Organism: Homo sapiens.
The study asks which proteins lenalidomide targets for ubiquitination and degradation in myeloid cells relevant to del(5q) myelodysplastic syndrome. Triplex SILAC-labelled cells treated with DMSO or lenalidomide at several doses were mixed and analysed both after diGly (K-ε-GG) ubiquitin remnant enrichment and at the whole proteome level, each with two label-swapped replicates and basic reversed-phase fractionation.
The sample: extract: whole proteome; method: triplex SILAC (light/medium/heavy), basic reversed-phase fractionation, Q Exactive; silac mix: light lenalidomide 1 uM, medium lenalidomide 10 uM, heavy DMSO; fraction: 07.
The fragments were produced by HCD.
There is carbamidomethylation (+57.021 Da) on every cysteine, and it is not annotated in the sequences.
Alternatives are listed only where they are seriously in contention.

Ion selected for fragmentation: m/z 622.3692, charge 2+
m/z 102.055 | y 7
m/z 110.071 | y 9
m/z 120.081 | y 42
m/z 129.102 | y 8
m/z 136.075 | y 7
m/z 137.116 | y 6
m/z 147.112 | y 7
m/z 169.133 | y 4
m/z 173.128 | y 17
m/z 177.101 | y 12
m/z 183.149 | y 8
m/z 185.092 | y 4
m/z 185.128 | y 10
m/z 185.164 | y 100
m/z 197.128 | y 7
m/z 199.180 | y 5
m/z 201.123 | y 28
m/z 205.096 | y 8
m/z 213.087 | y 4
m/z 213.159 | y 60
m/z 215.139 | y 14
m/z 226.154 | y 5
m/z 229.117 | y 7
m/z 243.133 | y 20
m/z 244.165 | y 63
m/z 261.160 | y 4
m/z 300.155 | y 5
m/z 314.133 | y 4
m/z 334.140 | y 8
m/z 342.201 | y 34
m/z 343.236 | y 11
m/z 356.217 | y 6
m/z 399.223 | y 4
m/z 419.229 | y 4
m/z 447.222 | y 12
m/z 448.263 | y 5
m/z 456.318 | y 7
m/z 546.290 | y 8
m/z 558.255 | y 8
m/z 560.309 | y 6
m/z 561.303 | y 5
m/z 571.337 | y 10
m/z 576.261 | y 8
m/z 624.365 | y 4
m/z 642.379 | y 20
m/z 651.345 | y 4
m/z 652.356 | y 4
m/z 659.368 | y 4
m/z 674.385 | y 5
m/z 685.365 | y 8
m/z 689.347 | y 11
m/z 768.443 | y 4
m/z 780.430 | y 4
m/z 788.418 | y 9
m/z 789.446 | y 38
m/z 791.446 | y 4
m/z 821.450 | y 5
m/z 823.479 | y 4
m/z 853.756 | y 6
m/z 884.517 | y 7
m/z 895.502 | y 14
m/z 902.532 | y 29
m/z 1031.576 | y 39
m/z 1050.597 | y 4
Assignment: VLELFADIVPK
ID confidence: 0.99
PTMs: none | Error: +1.2 ppm | Explained intensity: 74% | Source protein: Peptidyl-prolyl cis-trans isomerase D (PPID, Q08752) | Location: 33-43 | Observed mass: 1242.724 Da | Order taken from the database: V1-L2
Fragment annotation:
m/z 102.055 | y 7 | ann imm E
m/z 110.071 | y 9 | ann none
m/z 120.081 | y 42 | ann imm F
m/z 129.102 | y 8 | ann y1-18
m/z 136.075 | y 7 | ann none
m/z 137.116 | y 6 | ann none
m/z 147.112 | y 7 | ann y1
m/z 169.133 | y 4 | ann internal VP-28
m/z 173.128 | y 17 | ann none
m/z 177.101 | y 12 | ann none
m/z 183.149 | y 8 | ann none
m/z 185.092 | y 4 | ann none
m/z 185.128 | y 10 | ann none
m/z 185.164 | y 100 | ann a2
m/z 197.128 | y 7 | ann internal VP
m/z 199.180 | y 5 | ann none
m/z 201.123 | y 28 | ann internal DI-28
m/z 205.096 | y 8 | ann none
m/z 213.087 | y 4 | ann none
m/z 213.159 | y 60 | ann b2
m/z 215.139 | y 14 | ann internal LE-28
m/z 226.154 | y 5 | ann y2-18
m/z 229.117 | y 7 | ann internal DI
m/z 243.133 | y 20 | ann internal LE
m/z 244.165 | y 63 | ann y2
m/z 261.160 | y 4 | ann internal LF
m/z 300.155 | y 5 | ann internal ADI
m/z 314.133 | y 4 | ann none
m/z 334.140 | y 8 | ann internal FAD
m/z 342.201 | y 34 | ann b3
m/z 343.236 | y 11 | ann y3
m/z 356.217 | y 6 | ann internal LEL
m/z 399.223 | y 4 | ann internal ADIV
m/z 419.229 | y 4 | ann none
m/z 447.222 | y 12 | ann internal LFAD
m/z 448.263 | y 5 | ann none
m/z 456.318 | y 7 | ann y4
m/z 546.290 | y 8 | ann none
m/z 558.255 | y 8 | ann none
m/z 560.309 | y 6 | ann none
m/z 561.303 | y 5 | ann none
m/z 571.337 | y 10 | ann y5
m/z 576.261 | y 8 | ann none
m/z 624.365 | y 4 | ann y6-18
m/z 642.379 | y 20 | ann y6
m/z 651.345 | y 4 | ann none
m/z 652.356 | y 4 | ann none
m/z 659.368 | y 4 | ann none
m/z 674.385 | y 5 | ann none
m/z 685.365 | y 8 | ann none
m/z 689.347 | y 11 | ann none
m/z 768.443 | y 4 | ann none
m/z 780.430 | y 4 | ann none
m/z 788.418 | y 9 | ann b7
m/z 789.446 | y 38 | ann y7
m/z 791.446 | y 4 | ann none
m/z 821.450 | y 5 | ann none
m/z 823.479 | y 4 | ann none
m/z 853.756 | y 6 | ann none
m/z 884.517 | y 7 | ann y8-18
m/z 895.502 | y 14 | ann none
m/z 902.532 | y 29 | ann y8
m/z 1031.576 | y 39 | ann y9
m/z 1050.597 | y 4 | ann none